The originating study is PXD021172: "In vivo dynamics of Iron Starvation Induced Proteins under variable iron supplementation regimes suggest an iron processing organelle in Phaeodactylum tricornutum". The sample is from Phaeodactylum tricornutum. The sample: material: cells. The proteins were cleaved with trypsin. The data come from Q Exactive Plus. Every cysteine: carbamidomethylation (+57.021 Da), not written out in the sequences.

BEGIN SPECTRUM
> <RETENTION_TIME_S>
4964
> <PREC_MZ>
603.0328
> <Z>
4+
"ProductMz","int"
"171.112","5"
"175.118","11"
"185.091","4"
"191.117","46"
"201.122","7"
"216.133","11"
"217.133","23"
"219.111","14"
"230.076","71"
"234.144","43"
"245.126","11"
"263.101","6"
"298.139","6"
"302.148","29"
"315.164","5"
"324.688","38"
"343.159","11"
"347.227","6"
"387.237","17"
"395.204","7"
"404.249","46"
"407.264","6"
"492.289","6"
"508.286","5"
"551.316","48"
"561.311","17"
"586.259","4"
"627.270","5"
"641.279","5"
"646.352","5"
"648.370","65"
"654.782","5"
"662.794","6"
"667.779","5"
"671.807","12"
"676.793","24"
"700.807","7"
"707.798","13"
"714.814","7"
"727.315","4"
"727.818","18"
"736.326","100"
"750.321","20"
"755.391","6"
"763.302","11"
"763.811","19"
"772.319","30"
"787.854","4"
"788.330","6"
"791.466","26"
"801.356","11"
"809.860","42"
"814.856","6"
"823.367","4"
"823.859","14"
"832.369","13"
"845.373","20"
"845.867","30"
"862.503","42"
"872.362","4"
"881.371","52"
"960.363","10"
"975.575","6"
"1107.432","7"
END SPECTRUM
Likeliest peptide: AFENEAGVIQPTGFFDPFGLSK + a calcium ion in place of two protons (+37.947 Da) (site open)
Est. probability: 40%
Other candidates: another sequence or form (prob. 60%)
Matched peaks:
- 191.117: a2
- 216.133: y2-H2O
- 219.111: b2
- 234.144: y2
- 302.148: PFG internal
- 324.688: y6++
- 347.227: y3
- 404.249: y4
- 551.316: y5
- 627.270: y11++
- 648.370: y6
- 787.854: y14-NH3++